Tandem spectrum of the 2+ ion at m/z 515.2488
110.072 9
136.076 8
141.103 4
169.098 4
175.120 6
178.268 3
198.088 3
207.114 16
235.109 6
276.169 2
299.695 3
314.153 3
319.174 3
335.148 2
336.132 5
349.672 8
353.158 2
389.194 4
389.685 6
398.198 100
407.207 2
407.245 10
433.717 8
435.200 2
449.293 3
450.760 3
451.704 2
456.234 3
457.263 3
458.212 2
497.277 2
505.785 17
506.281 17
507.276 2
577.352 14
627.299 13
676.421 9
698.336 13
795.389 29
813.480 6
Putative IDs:
1) YAPAGNHSGR, probability 99%
Mods: none; Elemental formula: C43H64N16O14; Calculated mass: 1028.4788 Da; Intensity explained: 68%; Bond coverage: 7 of 9; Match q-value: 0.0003; Protein match: Glycosyltransferase protein (pssG, Q2K5A1); Position in protein: 342-351
Peak identities:
110.072,imm. H
136.076,imm. Y
141.103,internal AP-28
169.098,internal AP
175.120,y1
207.114,a2
235.109,b2
314.153,y6^2
319.174,y3
349.672,y7^2
389.194,y8-18^2
389.685,y8-17^2
398.198,y8^2
433.717,y9^2
456.234,y4
627.299,y6
698.336,y7
795.389,y8

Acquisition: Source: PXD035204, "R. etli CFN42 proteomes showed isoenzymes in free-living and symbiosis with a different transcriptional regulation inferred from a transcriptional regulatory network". In terms of species, the sample is from Rhizobium etli CFN 42. Conditions of this sample: strain: CFN42; material: bacteroids from root nodules; setting: symbiosis with Phaseolus vulgaris; time: 18 days post-inoculation. Digestion: trypsin. Precursors were fragmented using HCD; instrument: LTQ.